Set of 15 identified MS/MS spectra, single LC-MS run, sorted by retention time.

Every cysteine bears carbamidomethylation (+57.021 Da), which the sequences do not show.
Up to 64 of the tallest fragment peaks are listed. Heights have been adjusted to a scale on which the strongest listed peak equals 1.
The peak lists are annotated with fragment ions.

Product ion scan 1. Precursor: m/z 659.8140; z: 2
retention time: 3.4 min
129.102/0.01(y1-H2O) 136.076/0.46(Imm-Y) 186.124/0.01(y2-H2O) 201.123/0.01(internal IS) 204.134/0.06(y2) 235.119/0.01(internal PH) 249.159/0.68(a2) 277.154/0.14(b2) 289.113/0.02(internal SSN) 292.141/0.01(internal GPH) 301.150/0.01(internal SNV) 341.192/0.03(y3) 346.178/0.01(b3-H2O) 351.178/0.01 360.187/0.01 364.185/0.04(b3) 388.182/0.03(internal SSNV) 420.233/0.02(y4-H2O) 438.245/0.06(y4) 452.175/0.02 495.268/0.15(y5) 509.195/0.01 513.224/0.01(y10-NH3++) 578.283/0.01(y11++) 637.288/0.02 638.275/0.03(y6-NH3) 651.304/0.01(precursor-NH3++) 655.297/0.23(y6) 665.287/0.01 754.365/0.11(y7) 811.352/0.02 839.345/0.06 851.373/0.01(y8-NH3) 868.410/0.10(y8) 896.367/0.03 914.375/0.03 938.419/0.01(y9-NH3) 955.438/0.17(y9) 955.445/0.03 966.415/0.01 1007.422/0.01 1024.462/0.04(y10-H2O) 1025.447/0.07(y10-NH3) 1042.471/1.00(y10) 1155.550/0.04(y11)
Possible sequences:
  YISSNVCGPHGK 99%

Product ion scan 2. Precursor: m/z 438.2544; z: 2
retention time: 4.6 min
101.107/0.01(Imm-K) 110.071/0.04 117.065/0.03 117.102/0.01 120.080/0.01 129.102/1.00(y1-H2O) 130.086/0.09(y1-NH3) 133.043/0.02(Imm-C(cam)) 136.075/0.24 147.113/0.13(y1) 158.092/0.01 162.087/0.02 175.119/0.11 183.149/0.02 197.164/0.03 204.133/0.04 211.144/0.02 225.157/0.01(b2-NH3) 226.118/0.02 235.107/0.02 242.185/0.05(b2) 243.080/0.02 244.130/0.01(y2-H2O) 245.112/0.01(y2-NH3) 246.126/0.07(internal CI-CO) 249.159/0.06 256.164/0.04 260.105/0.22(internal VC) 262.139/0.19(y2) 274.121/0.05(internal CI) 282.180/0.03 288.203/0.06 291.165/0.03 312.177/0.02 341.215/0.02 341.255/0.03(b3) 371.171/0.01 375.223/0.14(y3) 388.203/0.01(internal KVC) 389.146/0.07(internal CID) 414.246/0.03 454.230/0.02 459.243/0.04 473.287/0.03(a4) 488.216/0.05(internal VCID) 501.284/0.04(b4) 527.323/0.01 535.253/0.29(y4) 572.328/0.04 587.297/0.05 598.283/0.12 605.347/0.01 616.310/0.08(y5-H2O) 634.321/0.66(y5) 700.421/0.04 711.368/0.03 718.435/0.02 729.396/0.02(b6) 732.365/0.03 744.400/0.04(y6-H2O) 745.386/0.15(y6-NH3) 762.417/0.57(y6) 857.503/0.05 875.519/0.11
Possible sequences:
  IKVCIDK 99%

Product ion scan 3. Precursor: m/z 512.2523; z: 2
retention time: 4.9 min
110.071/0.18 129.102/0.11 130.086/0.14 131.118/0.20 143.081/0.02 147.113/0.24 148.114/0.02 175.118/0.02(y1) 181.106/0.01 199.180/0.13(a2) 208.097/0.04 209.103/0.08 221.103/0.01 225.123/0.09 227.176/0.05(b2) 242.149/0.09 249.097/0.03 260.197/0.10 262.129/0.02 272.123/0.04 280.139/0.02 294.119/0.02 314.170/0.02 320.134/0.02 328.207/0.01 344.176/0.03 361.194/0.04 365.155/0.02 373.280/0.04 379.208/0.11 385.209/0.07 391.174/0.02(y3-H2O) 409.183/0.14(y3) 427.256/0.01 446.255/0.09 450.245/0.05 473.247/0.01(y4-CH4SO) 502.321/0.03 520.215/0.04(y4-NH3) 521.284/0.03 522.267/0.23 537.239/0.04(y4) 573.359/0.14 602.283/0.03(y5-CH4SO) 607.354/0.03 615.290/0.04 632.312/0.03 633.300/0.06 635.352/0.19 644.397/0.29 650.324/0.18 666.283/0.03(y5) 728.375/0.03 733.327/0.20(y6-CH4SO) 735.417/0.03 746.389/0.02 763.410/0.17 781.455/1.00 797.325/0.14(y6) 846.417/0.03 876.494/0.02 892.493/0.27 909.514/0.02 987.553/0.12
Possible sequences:
  IIMEQSM[Oxidation]R 90%

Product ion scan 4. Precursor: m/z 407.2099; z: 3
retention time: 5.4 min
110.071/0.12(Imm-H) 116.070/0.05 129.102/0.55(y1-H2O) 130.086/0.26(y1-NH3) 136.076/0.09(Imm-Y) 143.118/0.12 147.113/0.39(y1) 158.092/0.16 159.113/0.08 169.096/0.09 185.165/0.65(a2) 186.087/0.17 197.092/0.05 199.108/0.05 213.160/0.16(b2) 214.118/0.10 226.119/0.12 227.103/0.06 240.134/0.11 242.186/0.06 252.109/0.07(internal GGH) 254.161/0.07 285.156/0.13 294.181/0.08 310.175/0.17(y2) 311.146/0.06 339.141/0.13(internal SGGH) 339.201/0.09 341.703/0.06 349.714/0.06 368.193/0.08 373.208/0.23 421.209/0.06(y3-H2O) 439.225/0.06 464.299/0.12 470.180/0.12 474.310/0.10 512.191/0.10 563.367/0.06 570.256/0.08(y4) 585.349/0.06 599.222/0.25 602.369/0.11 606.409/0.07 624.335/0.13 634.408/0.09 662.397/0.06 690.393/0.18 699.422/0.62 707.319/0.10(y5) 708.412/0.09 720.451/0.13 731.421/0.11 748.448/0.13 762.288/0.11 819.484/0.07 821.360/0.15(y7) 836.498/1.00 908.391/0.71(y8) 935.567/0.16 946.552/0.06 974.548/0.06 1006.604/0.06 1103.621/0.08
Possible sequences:
  VLVSGGHMEYK 99%

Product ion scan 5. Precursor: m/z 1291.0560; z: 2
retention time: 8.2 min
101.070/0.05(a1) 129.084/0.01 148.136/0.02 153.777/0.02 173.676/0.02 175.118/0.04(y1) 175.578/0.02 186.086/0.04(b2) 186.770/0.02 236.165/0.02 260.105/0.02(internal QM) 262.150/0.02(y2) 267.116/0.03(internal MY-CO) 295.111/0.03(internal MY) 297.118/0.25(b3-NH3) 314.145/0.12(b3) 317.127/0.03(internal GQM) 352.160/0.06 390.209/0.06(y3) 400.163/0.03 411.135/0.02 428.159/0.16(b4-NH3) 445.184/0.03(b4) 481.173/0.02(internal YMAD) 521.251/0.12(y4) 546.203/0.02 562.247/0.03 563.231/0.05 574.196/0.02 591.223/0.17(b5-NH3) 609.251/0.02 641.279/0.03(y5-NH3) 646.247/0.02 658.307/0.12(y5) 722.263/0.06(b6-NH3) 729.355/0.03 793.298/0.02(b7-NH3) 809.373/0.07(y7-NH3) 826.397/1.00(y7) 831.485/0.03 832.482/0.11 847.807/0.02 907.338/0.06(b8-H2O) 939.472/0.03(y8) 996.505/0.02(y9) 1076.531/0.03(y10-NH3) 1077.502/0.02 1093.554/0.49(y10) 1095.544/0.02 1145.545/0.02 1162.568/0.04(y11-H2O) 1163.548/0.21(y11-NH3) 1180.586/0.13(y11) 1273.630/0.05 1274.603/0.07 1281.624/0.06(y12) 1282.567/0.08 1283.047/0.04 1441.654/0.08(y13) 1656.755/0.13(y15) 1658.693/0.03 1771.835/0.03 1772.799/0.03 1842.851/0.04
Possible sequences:
  QGQMYMADSQCTSPGIPAHMQSR 99%

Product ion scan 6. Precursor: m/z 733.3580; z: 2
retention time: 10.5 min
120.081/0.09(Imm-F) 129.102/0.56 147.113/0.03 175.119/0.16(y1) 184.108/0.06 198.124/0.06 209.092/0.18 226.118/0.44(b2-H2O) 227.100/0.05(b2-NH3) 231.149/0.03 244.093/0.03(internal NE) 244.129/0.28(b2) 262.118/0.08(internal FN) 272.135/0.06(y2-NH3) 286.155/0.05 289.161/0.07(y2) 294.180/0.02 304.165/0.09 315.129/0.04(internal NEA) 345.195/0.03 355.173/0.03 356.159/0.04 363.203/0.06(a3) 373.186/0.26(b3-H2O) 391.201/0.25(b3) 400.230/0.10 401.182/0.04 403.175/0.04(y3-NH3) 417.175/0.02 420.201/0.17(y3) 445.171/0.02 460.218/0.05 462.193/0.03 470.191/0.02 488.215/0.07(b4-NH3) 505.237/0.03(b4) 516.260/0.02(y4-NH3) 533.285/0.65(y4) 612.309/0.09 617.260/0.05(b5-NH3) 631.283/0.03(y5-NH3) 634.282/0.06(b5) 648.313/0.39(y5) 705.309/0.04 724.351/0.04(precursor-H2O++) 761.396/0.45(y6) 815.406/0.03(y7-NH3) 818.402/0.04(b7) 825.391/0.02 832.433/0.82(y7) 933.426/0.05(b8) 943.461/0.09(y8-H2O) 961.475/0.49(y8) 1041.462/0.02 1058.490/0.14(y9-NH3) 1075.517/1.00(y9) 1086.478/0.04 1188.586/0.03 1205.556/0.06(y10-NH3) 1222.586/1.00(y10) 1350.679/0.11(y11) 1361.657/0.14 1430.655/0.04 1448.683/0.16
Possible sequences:
  DKFNEALDIMNR 99%

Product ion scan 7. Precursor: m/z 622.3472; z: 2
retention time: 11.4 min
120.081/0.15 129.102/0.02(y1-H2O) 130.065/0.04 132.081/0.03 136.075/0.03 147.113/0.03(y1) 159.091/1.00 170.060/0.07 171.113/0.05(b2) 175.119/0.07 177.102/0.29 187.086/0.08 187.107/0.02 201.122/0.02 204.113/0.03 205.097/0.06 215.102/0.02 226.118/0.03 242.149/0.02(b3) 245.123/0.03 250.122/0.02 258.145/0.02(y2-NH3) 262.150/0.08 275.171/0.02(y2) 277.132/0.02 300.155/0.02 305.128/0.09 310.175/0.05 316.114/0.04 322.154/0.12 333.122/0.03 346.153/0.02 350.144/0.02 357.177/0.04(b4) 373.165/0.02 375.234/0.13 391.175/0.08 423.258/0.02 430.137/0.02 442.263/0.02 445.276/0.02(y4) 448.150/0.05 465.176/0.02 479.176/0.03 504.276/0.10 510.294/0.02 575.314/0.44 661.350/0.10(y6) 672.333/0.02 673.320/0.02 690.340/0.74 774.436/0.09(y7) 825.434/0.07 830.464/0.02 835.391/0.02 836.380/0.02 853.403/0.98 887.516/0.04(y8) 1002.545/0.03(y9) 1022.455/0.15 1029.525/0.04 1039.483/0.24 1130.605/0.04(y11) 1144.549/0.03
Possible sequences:
  LGADLLSEAVQK 90%

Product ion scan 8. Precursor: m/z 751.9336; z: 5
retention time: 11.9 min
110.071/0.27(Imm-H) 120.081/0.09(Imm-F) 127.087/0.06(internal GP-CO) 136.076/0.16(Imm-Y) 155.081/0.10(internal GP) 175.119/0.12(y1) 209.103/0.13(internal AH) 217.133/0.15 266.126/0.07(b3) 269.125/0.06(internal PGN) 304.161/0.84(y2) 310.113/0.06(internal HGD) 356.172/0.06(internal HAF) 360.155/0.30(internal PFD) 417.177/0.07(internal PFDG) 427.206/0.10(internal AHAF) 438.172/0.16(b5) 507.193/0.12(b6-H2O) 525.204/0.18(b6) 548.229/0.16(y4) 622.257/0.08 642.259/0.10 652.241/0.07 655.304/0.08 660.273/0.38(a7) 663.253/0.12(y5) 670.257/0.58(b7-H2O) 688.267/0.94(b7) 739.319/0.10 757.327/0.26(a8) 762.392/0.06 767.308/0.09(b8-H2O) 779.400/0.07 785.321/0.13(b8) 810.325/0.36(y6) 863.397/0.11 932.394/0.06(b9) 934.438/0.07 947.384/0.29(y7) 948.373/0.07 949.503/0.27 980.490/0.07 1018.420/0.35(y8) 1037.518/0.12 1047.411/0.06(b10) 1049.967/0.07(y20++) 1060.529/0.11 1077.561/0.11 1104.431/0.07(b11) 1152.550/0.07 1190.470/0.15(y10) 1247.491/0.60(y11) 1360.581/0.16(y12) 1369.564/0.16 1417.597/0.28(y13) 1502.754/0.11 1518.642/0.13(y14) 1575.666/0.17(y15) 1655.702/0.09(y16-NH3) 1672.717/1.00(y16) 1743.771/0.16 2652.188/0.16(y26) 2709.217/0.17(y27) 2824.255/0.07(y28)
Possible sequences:
  GAHGDSYPFDGPGNTLAHAFAPGTGLGGDAHFDEDER 99%

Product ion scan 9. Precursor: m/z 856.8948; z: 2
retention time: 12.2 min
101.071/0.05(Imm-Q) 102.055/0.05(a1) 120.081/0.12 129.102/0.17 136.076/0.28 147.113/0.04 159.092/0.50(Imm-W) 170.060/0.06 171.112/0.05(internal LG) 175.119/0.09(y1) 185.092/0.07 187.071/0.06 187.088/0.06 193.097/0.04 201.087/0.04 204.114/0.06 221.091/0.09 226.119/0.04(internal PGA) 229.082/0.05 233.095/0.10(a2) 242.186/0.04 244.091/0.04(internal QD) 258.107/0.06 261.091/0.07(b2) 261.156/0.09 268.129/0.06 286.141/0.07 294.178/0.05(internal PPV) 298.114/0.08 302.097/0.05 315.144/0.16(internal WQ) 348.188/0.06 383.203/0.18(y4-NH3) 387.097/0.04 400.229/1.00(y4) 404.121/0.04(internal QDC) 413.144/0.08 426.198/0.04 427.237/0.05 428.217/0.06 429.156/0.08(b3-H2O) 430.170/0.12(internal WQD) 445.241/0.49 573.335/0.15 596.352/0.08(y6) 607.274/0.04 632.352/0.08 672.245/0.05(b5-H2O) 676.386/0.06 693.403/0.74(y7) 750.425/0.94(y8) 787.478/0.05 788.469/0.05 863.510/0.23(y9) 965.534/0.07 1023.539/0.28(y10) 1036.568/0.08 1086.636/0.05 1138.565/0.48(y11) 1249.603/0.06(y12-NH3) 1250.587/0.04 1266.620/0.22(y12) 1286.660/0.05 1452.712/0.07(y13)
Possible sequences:
  EMWQDCLGPPVPGAR 99%

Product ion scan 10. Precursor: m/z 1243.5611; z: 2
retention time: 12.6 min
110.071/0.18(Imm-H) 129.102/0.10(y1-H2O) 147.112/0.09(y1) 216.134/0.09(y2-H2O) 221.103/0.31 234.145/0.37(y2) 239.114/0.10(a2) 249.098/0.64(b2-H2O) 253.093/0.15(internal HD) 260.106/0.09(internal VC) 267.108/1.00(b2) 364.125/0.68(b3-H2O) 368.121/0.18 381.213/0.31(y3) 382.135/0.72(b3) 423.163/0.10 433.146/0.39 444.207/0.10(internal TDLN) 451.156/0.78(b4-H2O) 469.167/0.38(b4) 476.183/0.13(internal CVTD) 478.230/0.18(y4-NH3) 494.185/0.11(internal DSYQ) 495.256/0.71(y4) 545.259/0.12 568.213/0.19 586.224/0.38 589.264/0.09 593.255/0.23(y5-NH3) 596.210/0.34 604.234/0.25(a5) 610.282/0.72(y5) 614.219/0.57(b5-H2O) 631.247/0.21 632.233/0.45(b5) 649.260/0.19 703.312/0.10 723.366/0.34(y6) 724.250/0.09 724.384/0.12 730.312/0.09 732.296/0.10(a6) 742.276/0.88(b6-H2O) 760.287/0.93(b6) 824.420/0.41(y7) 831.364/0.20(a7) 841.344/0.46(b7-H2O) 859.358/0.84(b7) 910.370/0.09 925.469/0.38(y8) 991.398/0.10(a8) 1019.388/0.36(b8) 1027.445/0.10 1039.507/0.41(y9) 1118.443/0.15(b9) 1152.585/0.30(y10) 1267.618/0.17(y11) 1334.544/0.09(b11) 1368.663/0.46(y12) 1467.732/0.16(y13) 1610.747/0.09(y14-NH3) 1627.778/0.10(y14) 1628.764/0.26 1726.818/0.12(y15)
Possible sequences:
  EHDSYQVCVTDLNTTLDNFSK 99%

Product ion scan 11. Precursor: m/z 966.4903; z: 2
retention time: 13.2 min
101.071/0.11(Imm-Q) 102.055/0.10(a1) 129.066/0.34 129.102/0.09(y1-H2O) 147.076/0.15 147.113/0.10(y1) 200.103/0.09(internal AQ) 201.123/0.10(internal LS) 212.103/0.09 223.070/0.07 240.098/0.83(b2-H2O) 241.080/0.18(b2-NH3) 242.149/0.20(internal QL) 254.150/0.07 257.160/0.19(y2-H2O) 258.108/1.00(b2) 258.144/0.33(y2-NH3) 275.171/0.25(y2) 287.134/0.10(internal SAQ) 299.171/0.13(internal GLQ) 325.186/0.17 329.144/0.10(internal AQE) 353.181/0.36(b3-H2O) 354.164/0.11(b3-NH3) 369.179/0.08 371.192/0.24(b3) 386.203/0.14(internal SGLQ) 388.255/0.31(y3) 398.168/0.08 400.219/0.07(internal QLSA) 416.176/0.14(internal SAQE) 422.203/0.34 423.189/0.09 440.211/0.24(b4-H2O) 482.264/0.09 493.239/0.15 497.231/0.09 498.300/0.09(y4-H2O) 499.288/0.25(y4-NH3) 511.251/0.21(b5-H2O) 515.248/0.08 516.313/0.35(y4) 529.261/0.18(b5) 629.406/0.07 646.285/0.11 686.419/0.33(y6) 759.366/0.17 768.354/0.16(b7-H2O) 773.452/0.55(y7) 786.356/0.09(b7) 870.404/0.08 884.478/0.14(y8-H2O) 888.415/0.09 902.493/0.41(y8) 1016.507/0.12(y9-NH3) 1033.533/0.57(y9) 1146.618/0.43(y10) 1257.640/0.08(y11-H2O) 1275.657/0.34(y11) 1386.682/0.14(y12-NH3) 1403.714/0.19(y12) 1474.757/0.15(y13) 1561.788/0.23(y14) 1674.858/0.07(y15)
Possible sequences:
  EQLSAQELMESGLQIQK 99%

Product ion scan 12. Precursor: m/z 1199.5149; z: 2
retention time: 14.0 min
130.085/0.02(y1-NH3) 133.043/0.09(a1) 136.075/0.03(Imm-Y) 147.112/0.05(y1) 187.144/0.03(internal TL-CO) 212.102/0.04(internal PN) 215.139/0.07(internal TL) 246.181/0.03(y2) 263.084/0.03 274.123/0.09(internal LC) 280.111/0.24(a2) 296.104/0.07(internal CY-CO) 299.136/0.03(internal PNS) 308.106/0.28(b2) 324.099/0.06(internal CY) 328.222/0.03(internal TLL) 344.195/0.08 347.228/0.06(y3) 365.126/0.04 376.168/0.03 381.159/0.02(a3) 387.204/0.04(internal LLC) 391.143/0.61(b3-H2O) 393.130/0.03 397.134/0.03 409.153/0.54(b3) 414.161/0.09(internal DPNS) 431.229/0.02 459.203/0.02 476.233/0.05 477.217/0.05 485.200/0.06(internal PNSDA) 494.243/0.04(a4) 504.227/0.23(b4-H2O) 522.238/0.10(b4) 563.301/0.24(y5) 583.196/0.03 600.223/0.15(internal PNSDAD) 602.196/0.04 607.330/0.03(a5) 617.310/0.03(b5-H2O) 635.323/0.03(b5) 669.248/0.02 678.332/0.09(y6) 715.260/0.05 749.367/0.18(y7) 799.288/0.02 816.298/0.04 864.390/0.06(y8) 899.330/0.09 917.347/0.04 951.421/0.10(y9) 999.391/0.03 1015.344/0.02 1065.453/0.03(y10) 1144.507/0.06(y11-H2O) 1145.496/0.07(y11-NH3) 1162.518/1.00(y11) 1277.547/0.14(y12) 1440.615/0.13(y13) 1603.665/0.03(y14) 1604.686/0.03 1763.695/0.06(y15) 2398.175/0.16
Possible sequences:
  CFTLLCYYDPNSDADSETVK 99%

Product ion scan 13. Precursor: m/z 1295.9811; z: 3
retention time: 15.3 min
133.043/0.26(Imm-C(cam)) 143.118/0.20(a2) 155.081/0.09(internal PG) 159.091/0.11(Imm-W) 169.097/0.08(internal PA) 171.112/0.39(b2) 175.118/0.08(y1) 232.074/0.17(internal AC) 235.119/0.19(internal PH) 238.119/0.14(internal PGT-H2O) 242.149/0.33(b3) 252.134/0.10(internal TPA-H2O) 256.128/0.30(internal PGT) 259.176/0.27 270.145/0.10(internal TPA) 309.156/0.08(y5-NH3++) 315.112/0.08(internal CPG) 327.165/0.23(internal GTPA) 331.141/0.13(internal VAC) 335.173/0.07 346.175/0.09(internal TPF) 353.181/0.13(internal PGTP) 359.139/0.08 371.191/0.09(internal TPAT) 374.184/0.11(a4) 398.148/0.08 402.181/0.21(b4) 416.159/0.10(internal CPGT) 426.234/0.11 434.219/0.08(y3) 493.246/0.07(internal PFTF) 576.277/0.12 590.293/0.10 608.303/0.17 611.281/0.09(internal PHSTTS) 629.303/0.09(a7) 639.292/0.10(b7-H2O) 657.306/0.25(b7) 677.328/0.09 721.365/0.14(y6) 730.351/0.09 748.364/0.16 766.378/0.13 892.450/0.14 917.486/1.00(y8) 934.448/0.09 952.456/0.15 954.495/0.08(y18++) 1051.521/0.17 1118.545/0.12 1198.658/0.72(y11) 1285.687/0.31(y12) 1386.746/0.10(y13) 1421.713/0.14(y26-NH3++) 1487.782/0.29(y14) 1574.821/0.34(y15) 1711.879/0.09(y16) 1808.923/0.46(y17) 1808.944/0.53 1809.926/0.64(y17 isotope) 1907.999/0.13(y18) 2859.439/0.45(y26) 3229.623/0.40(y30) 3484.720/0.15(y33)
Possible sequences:
  AVACPGTPATTPFTFTTAWVPHSTTSPALPVSTVCVR 90%

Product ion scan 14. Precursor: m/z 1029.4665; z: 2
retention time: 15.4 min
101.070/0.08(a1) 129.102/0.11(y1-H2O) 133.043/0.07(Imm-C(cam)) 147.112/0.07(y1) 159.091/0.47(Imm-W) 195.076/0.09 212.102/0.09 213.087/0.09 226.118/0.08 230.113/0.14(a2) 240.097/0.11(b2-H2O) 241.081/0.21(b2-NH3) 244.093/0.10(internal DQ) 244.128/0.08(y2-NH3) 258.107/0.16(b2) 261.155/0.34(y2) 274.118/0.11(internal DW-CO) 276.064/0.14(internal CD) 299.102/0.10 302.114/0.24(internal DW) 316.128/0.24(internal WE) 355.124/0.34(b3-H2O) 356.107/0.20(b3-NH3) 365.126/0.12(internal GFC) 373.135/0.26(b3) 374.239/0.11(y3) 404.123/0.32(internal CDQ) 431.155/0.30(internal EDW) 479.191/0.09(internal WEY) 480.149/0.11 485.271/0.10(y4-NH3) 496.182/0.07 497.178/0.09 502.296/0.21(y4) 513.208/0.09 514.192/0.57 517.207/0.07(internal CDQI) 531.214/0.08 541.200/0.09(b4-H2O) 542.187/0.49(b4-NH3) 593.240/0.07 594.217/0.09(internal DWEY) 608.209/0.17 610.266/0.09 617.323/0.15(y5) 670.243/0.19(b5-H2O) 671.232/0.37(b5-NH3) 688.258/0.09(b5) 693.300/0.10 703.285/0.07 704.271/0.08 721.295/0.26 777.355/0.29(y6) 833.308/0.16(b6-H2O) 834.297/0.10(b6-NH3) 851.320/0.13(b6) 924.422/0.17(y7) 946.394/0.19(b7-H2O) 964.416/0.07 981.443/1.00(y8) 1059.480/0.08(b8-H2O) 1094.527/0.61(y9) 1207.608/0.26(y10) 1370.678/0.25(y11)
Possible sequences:
  QEDWEYIIGFCDQINK 99%

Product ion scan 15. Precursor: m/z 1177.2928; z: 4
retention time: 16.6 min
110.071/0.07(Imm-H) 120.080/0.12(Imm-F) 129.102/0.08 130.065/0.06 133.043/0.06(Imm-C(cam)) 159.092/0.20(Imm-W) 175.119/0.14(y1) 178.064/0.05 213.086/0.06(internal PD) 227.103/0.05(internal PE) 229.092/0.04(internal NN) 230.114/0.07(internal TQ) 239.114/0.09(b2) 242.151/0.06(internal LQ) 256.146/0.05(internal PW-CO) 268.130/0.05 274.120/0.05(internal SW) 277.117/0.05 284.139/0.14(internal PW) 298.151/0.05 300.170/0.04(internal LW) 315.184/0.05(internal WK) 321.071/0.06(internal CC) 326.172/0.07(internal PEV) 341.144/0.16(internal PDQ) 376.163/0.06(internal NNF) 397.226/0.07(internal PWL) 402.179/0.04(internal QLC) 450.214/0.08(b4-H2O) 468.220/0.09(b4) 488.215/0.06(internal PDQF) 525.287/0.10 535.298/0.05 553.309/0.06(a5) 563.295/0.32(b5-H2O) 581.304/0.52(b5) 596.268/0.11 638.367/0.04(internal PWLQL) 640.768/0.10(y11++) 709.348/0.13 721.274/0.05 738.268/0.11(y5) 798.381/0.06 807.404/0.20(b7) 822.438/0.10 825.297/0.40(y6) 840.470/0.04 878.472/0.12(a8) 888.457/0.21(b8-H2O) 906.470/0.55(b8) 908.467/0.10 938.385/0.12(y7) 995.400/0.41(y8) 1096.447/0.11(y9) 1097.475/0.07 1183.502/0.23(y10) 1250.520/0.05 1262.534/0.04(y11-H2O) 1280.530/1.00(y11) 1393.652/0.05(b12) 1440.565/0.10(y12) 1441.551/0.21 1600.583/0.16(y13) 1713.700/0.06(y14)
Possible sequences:
  HTQTLPEVPDQFSWNNFLWKPWLQLCCPSTGLSCQCDR 90%

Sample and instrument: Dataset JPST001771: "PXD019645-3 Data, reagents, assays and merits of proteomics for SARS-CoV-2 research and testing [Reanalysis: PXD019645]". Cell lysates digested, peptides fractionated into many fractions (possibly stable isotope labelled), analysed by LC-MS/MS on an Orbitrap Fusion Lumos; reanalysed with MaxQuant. Sample details: material: cells. Digestion enzyme: trypsin. Data were collected on Orbitrap Fusion Lumos.